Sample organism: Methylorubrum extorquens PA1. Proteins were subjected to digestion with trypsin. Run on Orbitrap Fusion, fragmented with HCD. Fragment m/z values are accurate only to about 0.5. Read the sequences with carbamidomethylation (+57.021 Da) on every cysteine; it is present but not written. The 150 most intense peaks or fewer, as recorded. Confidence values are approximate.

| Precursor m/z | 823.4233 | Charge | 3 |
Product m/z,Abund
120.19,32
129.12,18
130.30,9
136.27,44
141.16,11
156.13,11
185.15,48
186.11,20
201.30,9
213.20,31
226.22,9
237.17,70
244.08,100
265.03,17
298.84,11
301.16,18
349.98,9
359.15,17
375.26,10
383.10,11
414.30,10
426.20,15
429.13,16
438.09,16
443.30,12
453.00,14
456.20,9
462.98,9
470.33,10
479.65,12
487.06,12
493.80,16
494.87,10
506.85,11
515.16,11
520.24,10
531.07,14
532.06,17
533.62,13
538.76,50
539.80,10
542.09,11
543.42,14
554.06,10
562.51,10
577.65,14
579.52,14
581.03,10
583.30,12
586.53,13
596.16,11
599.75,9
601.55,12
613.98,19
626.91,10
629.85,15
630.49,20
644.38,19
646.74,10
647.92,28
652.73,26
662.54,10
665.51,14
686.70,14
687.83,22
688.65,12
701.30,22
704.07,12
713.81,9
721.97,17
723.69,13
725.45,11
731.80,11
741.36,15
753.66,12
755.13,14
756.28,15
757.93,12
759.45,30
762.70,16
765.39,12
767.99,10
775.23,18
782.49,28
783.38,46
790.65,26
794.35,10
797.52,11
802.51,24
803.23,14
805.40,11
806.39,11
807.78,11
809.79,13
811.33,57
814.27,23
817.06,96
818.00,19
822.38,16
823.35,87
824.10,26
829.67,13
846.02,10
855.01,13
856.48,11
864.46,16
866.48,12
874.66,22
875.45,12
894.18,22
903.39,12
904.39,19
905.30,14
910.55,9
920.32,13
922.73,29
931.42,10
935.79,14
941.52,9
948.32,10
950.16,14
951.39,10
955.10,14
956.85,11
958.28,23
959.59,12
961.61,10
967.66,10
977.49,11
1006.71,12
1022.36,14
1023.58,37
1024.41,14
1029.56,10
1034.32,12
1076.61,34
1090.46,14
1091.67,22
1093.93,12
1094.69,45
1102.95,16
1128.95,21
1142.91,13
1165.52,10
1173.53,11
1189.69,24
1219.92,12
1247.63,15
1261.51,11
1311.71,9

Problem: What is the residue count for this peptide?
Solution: 23 residues long.

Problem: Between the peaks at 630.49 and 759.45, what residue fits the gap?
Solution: Difference 128.96, in line with glutamate (E) (residue mass 129.04).

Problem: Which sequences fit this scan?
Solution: VLYADKALSDLNAATYESLADPK
Match confidence: firm

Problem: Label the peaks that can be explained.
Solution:
- y2, 244.08
- y3, 359.15
- y5, 543.42
- y6, 630.49
- y7, 759.45
- y9, 1023.58
- y10, 1094.69
- y11, 1165.52
- y11++, 583.30
- b2, 213.20
- b9, 961.61
- b10, 1076.61
- b10++, 538.76
- b11, 1189.69
- y1-H2O, 129.12
- y2-H2O, 226.22
- a2, 185.15
- Imm-Y, 136.27
- y9 13C, 1024.41